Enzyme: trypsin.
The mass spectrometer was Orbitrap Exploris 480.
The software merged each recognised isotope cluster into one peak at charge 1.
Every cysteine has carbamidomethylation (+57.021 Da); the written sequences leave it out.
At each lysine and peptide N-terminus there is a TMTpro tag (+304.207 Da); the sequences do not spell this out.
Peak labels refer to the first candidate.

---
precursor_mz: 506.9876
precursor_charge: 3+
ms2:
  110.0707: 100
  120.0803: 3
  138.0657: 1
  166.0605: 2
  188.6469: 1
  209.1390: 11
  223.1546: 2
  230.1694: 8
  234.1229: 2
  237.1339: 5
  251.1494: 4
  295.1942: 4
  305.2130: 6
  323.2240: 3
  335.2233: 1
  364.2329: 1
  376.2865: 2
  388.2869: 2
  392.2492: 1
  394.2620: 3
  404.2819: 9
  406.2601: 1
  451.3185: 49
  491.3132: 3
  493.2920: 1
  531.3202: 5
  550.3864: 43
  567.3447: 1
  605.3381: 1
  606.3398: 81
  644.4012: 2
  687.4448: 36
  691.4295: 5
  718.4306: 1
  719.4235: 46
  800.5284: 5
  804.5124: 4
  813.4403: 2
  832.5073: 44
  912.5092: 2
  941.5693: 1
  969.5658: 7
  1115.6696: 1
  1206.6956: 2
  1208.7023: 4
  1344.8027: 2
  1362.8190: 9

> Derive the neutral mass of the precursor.
1517.941 Da = 3 × (m/z − 1.00728).

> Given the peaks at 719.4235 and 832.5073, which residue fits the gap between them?
It works out to 113.0838, which fits leucine or isoleucine (L/I) (residue mass 113.0841).

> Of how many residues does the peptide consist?
Length: 8 residues.

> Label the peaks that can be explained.
y1 +K 451.32, y2 +V 550.39, y3 +H 687.44, y4 +L 800.53, y7 +SDI 1115.67, b1 +V 404.28, b2 +S 491.31, b3 +D 606.34, b4 +I 719.42, b5 +L 832.51, b6 +H 969.57, a1 376.29, a4 691.43, a5 804.51, a6 941.57, int. HV-28 209.14, int. LH-28 223.15, int. HV 237.13, int. LH 251.15, int. ILH 364.23, imm. H 110.07, tag ion 305.21

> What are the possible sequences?
VSDILHVK
Certainty: 0.99

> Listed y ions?
y1, y2, y3, y4 and y7.

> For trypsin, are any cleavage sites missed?
Missed sites: 0.